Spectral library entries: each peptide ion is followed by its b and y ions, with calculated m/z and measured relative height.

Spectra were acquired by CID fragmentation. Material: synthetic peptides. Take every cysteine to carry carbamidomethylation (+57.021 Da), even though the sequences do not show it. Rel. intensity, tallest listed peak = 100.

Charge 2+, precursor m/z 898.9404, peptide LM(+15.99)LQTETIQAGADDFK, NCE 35
261.127	5	b2
294.181	12	y2
374.211	12	b3
409.208	10	y3
426.198	1	y8^2+
502.269	17	b4
524.235	29	y4
533.264	1	y10^2+
595.272	14	y5
603.317	11	b5
648.309	2	y12^2+
652.294	93	y6
712.339	3	y13^2+
723.331	90	y7
732.360	20	b6
768.881	34	y14^2+
833.407	35	b7
842.398	12	y15^2+
851.389	100	y8
946.491	35	b8
964.473	47	y9
1065.521	76	y10
1074.550	26	b9
1145.587	35	b10
1194.564	53	y11
1202.609	7	b11
1273.646	15	b12
1295.611	78	y12
1388.673	13	b13
1423.670	27	y13
1503.700	16	b14
1536.754	61	y14
1650.768	11	b15
1683.789	1	y15

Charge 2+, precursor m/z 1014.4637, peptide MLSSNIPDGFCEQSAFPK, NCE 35
332.164	1	b3
391.234	1	y3
419.196	1	b4
462.271	1	y4
533.239	3	b5
549.303	2	y5
557.255	1	y9^2+
585.766	1	y10^2+
643.280	1	y11^2+
646.323	17	b6
677.362	1	y6
691.806	4	y12^2+
743.376	1	b7
748.348	2	y13^2+
805.369	1	y14^2+
806.404	2	y7
848.885	2	y15^2+
858.403	2	b8
892.401	4	y16^2+
915.424	2	b9
948.943	1	y17^2+
966.435	5	y8
1062.492	2	b10
1113.503	4	y9
1170.525	7	y10
1222.523	1	b11
1285.552	2	y11
1351.566	1	b12
1382.604	100	y12
1479.624	2	b13
1495.689	3	y13
1566.656	1	b14
1609.732	1	y14
1637.693	1	b15
1696.764	1	y15
1783.796	1	y16
1784.762	5	b16
1881.815	1	b17

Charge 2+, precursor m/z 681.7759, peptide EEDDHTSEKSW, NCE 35
205.097	11	y1
259.092	2	b2
292.129	66	y2
313.606	1	b5^2+
318.653	1	y5^2+
364.130	1	b6^2+
369.177	1	y6^2+
374.119	1	b3
420.224	24	y3
437.706	13	y7^2+
472.167	2	b8^2+
489.146	3	b4
495.220	18	y8^2+
536.215	10	b9^2+
549.267	9	y4
552.733	80	y9^2+
579.731	100	b10^2+
617.255	20	y10^2+
626.205	21	b5
636.299	35	y5
727.253	20	b6
737.346	36	y6
814.285	8	b7
874.405	24	y7
943.328	29	b8
989.432	12	y8
1071.422	61	b9
1104.459	17	y9
1158.455	9	b10
1233.502	1	y10

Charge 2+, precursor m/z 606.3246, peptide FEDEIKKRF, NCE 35
277.118	15	b2
289.692	1	y4^2+
322.187	17	y2
346.234	7	y5^2+
381.687	1	b6^2+
392.145	18	b3
410.756	12	y6^2+
445.735	1	b7^2+
450.282	40	y3
468.269	68	y7^2+
521.188	16	b4
523.785	61	b8^2+
532.790	100	y8^2+
578.377	46	y4
634.272	7	b5
691.461	32	y5
762.367	2	b6
820.504	20	y6
890.462	6	b7
935.531	32	y7
1046.563	1	b8
1064.573	2	y8

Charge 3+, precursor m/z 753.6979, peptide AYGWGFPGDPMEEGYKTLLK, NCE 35
235.108	3	b2
260.197	1	y2
292.129	4	b3
373.281	1	y3
383.247	1	y6^2+
411.758	1	y7^2+
474.329	1	y4
476.279	1	y8^2+
478.208	6	b4
535.230	4	b5
540.800	1	y9^2+
602.424	1	y5
606.321	1	y10^2+
654.847	11	y11^2+
682.298	17	b6
712.361	2	y12^2+
765.487	1	y6
779.351	1	b7
789.398	100	y14^2+
822.508	1	y7
836.373	2	b8
862.932	20	y15^2+
891.443	98	y16^2+
943.906	1	b17^2+
951.400	2	b9
951.551	2	y8
1000.448	1	b18^2+
1012.993	49	y18^2+
1048.452	1	b10
1056.990	1	b19^2+
1080.594	1	y9
1094.525	1	y19^2+
1179.493	1	b11
1211.634	1	y10
1308.535	2	b12
1308.687	2	y11
1577.788	1	y14
1657.663	1	b15

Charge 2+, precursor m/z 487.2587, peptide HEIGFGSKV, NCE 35
219.111	2	b4^2+
246.181	12	y2
267.109	62	b2
269.155	2	y5^2+
292.645	1	b5^2+
333.213	5	y3
354.208	1	y7^2+
364.672	2	b7^2+
380.193	17	b3
390.235	11	y4
428.719	17	b8^2+
537.303	6	y5
584.283	26	b5
594.325	33	y6
641.304	26	b6
707.409	100	y7
728.336	93	b7
836.451	39	y8
856.431	19	b8

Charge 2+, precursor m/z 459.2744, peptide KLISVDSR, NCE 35
175.119	2	y1
242.186	5	b2
262.151	100	y2
282.143	1	y5^2+
338.685	3	y6^2+
355.270	7	b3
372.219	1	b7^2+
377.178	4	y3
395.227	1	y7^2+
442.302	2	b4
476.246	4	y4
541.371	2	b5
563.278	29	y5
656.398	77	b6
676.362	54	y6
743.430	1	b7
789.446	40	y7

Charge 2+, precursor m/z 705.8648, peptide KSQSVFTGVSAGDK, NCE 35
216.134	5	b2
262.140	3	y2
317.164	1	y7^2+
319.161	9	y3
344.193	3	b3
389.708	1	b7^2+
390.198	9	y4
418.219	1	b8^2+
431.225	2	b4
441.222	2	y9^2+
477.230	39	y5
530.293	20	b5
534.272	1	y11^2+
575.299	1	b12^2+
576.299	7	y6
598.301	2	y12^2+
632.812	4	b13^2+
633.320	38	y7
641.817	4	y13^2+
677.362	13	b6
734.368	39	y8
778.409	9	b7
835.431	4	b8
881.436	100	y9
934.499	23	b9
980.505	26	y10
1021.531	7	b10
1067.537	39	y11
1092.568	8	b11
1149.590	4	b12
1195.595	17	y12
1264.617	25	b13
1282.627	63	y13

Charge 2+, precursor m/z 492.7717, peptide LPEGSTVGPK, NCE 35
147.113	1	y1
211.144	3	b2
244.166	1	y2
251.155	1	y5^2+
294.671	1	y6^2+
301.187	4	y3
323.182	1	y7^2+
340.187	3	b3
387.703	1	y8^2+
397.208	1	b4
400.255	1	y4
436.230	100	y9^2+
484.240	1	b5
501.303	1	y5
585.288	1	b6
588.335	1	y6
645.357	9	y7
684.356	1	b7
741.378	1	b8
774.399	16	y8
838.430	1	b9
871.452	5	y9